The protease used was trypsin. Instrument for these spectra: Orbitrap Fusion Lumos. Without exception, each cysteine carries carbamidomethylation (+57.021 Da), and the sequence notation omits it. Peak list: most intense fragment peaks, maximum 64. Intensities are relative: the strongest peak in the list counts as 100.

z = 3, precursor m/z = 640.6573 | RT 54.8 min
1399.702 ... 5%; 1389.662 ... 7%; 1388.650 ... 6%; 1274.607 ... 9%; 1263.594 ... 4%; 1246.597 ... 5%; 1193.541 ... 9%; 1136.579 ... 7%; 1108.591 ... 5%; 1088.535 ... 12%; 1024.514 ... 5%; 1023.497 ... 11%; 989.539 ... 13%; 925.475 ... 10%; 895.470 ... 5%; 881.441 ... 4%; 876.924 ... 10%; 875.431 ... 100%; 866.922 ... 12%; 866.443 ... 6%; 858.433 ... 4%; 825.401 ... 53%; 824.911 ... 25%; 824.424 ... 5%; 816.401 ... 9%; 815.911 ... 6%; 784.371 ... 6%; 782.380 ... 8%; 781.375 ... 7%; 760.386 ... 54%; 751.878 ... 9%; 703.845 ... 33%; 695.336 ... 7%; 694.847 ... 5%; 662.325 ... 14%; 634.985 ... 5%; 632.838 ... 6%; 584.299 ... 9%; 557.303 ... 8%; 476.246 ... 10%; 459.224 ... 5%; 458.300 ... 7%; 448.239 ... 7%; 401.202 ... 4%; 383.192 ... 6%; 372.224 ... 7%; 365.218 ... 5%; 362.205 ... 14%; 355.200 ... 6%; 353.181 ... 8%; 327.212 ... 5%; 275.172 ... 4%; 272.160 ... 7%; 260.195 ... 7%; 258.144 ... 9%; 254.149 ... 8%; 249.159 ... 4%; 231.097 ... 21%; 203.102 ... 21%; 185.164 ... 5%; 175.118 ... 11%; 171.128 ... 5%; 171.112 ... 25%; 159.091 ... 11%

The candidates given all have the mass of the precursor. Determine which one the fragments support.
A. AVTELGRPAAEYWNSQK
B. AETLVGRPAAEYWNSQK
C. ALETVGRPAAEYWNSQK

Candidate A, AVTELGRPAAEYWNSQK.

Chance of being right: 99%
Peaks accounted for: 275.172 y(2) +QK, 362.205 y(3) +S, 476.246 y(4) +N, 662.325 y(5) +W, 703.845 y(12)^2, 760.386 y(13)^2 +L, 824.911 y(14)^2 +E, 875.431 y(15)^2 +T, 171.112 b(2) +AV, 272.160 b(3) +T, 401.202 b(4) +E, 258.144 y(2)-NH3, 459.224 y(4)-NH3, 1389.662 y(12)-NH3, 695.336 y(12)-NH3^2, 751.878 y(13)-NH3^2, 816.401 y(14)-NH3^2, 866.922 y(15)-NH3^2, 254.149 b(3)-H2O, 383.192 b(4)-H2O, 355.200 b(7)-H2O^2, 634.985 precursor-NH3^3, 203.102 internal-TE-CO, 231.097 internal-TE, 327.212 internal-LGR, 159.091 imm. W